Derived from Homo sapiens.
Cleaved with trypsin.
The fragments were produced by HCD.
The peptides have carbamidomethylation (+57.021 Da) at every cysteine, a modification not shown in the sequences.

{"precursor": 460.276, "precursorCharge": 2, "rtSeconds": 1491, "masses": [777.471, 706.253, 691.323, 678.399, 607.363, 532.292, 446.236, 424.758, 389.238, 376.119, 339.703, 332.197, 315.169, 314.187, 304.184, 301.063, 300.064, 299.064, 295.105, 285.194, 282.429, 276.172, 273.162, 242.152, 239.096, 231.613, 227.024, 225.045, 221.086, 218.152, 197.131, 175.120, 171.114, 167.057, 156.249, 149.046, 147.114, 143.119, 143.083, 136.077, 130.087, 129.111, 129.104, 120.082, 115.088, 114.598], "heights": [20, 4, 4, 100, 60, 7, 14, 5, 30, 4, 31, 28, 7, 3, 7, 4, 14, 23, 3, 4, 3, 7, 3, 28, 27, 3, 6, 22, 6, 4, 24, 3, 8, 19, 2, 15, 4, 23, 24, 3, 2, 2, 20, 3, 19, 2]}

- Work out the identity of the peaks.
  678.399 y6 | 607.363 y5 | 339.703 y6^2 | 389.238 y7^2 | 242.152 b3 | 332.197 y3 | 143.083 b2 | 143.119 int. AV-28 | 777.471 y7 | 129.104 y1-18 | 115.088 a2 | 171.114 int. AV | 276.172 int. FK | 304.184 y5^2 | 315.169 y3-17 | 424.758 y8^2 | 147.114 y1 | 218.152 y2 | 314.187 y3-18 | 120.082 imm F | 130.087 y1-17

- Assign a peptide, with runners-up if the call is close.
  AAVAFKNAK, near certain, 99%

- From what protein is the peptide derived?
  Gamma-soluble NSF attachment protein (NAPG, Q99747), residues 41 to 49.

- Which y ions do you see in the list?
  y1, y2, y3, y5, y6, y7 and y8.

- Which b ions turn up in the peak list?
  b2 and b3.